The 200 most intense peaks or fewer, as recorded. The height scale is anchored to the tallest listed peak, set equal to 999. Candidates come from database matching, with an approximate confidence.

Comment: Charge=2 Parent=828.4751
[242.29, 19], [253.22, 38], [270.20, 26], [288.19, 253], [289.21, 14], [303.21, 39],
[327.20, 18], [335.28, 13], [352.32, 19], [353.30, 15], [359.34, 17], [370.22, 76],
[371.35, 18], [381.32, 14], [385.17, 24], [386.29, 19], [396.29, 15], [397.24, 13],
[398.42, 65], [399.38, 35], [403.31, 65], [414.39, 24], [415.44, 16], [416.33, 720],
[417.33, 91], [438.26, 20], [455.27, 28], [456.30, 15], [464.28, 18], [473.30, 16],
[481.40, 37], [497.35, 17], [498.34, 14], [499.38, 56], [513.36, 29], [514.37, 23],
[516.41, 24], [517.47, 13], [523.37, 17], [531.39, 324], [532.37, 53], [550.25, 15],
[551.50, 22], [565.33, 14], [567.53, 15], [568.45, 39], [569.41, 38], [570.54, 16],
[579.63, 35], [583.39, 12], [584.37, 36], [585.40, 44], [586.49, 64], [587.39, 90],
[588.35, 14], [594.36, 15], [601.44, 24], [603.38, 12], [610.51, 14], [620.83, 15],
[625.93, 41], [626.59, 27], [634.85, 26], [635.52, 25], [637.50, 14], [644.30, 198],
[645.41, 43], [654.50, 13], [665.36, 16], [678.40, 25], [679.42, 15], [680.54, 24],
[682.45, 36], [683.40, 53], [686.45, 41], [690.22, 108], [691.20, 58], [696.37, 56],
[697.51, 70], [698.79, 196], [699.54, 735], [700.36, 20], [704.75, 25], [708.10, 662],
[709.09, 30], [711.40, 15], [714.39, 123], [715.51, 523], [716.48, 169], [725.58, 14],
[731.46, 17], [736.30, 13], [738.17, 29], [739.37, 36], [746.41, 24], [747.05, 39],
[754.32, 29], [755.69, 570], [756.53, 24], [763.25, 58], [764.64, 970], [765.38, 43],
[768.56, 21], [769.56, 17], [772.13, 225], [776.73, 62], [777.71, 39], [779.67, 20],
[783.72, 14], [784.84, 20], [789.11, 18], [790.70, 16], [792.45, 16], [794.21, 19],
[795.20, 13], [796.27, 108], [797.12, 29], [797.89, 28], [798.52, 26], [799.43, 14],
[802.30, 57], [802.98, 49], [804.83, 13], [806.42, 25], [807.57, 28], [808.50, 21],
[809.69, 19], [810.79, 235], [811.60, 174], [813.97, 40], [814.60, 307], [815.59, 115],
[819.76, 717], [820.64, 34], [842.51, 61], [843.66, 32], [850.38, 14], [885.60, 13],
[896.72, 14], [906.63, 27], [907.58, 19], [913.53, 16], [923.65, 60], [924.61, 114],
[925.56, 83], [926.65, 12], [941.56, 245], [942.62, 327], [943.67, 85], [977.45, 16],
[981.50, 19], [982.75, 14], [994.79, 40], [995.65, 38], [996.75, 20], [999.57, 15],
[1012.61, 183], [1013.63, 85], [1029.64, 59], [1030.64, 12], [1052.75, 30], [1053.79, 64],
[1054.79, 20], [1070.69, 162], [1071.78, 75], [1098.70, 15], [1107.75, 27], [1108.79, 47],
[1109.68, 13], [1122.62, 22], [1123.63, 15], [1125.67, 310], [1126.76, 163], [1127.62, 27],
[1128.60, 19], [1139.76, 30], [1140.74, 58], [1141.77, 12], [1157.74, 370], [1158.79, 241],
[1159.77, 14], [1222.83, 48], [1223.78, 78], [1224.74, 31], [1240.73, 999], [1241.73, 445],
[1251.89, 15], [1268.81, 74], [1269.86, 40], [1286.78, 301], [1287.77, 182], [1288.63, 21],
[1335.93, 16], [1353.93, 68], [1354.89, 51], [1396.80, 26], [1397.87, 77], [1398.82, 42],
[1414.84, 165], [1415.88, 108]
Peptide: LKQESQQVALDLRK, very strong, 99%
Chemical formula: C71H126N22O23
Precursor error: -0.6 ppm
Precursor neutral mass: 1654.936 Da
Order not fixed by the main ion series: none
Peak identities: 303.21 y2, 370.22 b3, 371.35 b3 iso1, 416.33 y3, 417.33 y3 iso1, 481.40 b4-H2O, 499.38 b4, 513.36 y4-H2O, 531.39 y4, 532.37 y4 iso1, 568.45 b5-H2O, 586.49 b5, 644.30 y5 or y11(2+), 686.45 a6, 696.37 b6-H2O, 708.10 y12(2+), 714.39 b6, 715.51 y6, 716.48 y6 iso1, 755.69 b13(2+), 772.13 y13(2+), 814.60 y7, 815.59 y7 iso1, 819.76 parent-H2O(2+), 842.51 b7, 843.66 b7 iso1, 923.65 b8-H2O, 924.61 y8-H2O or b8-NH3, 941.56 b8, 942.62 y8, 943.67 y8 iso1, 1012.61 b9, 1013.63 b9 iso1, 1052.75 y9-H2O, 1070.69 y9, 1071.78 y9 iso1, 1107.75 b10-H2O, 1125.67 b10, 1126.76 b10 iso1, 1139.76 y10-H2O, 1140.74 y10-NH3, 1141.77 y10-NH3 iso1, 1157.74 y10, 1158.79 y10 iso1, 1223.78 b11-NH3, 1224.74 b11-NH3 iso1, 1240.73 b11, 1241.73 b11 iso1, 1268.81 y11-H2O, 1269.86 y11-H2O iso1, 1286.78 y11, 1287.77 y11 iso1, 1353.93 b12, 1354.89 b12 iso1, 1396.80 y12-H2O, 1414.84 y12, 1415.88 y12 iso1

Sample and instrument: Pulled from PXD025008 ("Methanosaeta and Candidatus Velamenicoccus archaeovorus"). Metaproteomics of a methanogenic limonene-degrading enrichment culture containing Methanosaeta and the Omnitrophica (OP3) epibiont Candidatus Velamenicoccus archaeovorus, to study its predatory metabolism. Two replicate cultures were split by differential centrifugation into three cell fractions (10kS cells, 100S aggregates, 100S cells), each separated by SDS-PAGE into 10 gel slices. Conditions of this sample: run type: fraction series; organism: Methanosaeta and Candidatus Velamenicoccus archaeovorus (enrichment culture); material: cells; medium: methanogenic medium with limonene as carbon source; fraction: gel slice 10. The proteins underwent trypsin digestion. Instrument: LTQ Orbitrap Velos, CID. The fragment scans are low resolution (about ±0.5 m/z).